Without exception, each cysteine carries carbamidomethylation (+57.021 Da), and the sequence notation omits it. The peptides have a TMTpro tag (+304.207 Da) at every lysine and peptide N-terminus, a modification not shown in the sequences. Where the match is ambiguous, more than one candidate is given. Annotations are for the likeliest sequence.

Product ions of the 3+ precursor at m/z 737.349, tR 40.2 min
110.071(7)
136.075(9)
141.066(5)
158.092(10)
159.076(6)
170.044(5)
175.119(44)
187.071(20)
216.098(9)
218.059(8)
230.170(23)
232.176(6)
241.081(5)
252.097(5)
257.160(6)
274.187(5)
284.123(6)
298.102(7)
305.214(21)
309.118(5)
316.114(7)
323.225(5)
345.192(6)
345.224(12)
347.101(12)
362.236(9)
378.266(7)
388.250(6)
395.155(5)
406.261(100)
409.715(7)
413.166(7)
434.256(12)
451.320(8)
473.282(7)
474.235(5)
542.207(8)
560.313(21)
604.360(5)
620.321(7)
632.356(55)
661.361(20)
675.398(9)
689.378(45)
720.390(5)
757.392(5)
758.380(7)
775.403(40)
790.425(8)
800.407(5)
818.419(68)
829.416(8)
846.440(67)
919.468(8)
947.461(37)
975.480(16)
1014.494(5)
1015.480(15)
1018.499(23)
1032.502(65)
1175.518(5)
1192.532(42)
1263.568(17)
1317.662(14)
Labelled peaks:
- 175.119: y1 +R
- 274.187: y2 +V
- 345.224: y3 +A
- 473.282: y4 +Q
- 560.313: y5 +S
- 661.361: y6 +T
- 775.403: y7 +N
- 846.440: y8 +A
- 975.480: y9 +E
- 1032.502: y10 +G
- 1192.532: y11 +C
- 1263.568: y12 +A
- 406.261: b1 +T
- 632.356: b3 +PE
- 689.378: b4 +G
- 818.419: b5 +E
- 947.461: b6 +E
- 1018.499: b7 +A
- 158.092: y1-NH3
- 257.160: y2-NH3
- 757.392: y7-H2O
- 758.380: y7-NH3
- 829.416: y8-NH3
- 1014.494: y10-H2O
- 1015.480: y10-NH3
- 1175.518: y11-NH3
- 800.407: b5-H2O
- 378.266: a1
- 604.360: a3
- 790.425: a5
- 919.468: a6
- 159.076: internal-EG-CO
- 187.071: internal-EG
- 216.098: internal-NT
- 218.059: internal-CG
- 284.123: internal-PEG
- 298.102: internal-EGE-H2O
- 316.114: internal-EGE
- 347.101: internal-CGE
- 413.166: internal-PEGE
- 542.207: internal-PEGEE
- 305.214: cleaved tag
Likeliest peptide: TPEGEEACGEANTSQAVR (prob. 99%)
Calculated mass: 2209.0242 Da
Bonds covered: 16 of 17
Protein match: Vasorin (Vasn, Q9CZT5)
Neutral mass: 2209.025 Da
Order not shown by the fragments: P2-E3

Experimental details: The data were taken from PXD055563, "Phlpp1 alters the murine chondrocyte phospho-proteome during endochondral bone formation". Sample from Mus musculus. Sample conditions: material: chondrocytes; extract: total protein (unenriched); fraction: 03. Digestion: trypsin. Acquired on Orbitrap Fusion Lumos.